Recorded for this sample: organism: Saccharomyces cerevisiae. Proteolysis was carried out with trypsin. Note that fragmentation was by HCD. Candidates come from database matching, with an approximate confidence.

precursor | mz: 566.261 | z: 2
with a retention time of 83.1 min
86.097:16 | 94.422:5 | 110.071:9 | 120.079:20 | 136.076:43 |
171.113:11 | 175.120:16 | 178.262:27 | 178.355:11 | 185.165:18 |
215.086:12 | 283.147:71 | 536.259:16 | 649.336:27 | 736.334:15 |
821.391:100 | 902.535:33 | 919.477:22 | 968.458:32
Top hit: YFGDIEMTR (99%)
Elemental formula: C50H74N12O16S | Share of listed intensity explained: 68% | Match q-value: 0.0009 | Observed mass: 1130.507 Da | Residues the ladder does not order: G3-D4, E6-T8
Peak labels: 86.10 is immonium L/I, 120.08 is immonium F, 136.08 is immonium Y, 175.12 is y_1, 283.15 is a_2, 536.26 is y_4, 649.34 is y_5, 821.39 is y_7, 968.46 is y_8